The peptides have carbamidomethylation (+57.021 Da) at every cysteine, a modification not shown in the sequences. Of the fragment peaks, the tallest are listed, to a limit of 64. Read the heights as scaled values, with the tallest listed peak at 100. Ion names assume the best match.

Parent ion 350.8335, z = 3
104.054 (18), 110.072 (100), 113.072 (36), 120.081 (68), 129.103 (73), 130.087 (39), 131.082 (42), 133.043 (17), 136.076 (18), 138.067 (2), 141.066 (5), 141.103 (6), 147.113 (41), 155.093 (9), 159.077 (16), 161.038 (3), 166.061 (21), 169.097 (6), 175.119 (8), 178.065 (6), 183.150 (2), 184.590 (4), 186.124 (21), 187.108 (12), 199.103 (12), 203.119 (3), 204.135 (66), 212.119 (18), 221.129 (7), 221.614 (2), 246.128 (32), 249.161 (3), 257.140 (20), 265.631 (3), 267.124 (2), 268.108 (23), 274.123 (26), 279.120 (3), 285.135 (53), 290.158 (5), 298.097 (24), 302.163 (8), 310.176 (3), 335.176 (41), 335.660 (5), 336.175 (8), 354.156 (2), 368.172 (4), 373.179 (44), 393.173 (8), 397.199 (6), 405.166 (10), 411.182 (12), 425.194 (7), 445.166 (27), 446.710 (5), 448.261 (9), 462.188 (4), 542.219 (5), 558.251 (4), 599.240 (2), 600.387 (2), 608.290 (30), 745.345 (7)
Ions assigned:
ion	m/z
y1 +K	147.113
y2 +G	204.135
y3 +M	335.176
y4 +L	448.261
y5 +C	608.290
y6 +H	745.345
y6^2	373.179
y7^2 +F	446.710
b2 +GT	159.077
y1-H2O	129.103
y1-NH3	130.087
y2-H2O	186.124
y2-NH3	187.108
b2-H2O	141.066
b4-H2O	425.194
a2	131.082
int(CL-CO)	246.128
int(FH-CO)	257.140
int(CL)	274.123
int(FH)	285.135
int(HC)	298.097
int(CLM)	405.166
int(HCL)	411.182
int(FHC)	445.166
int(CLMG)	462.188
int(HCLM)	542.219
int(FHCL)	558.251
imm. M	104.054
imm. H	110.072
imm. F	120.081
imm. C(cam)	133.043
Assignment: GTFHCLMGK
Conf.: confident, 99%
PTMs: only the fixed ones
Monoisotopic mass: 1049.4787 Da
Matched intensity: 78%
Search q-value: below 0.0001
From protein: Mitochondrial import receptor subunit tom70 (tom70, P23231)
Location: 347-355
Taxon: Neurospora crassa
Neutral mass: 1049.479 Da

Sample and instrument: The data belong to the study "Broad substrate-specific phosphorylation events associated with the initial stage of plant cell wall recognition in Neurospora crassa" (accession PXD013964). Sample organism: Neurospora crassa. Sample conditions: strain: FGSC 2489; genotype: wild type; medium: Vogel's salts, pre-grown on 2% sucrose; treatment: cellobiose; dose: 0.5%; time: 2 minute. Enzymatic digestion was performed using trypsin. Instrument for these spectra: Q Exactive.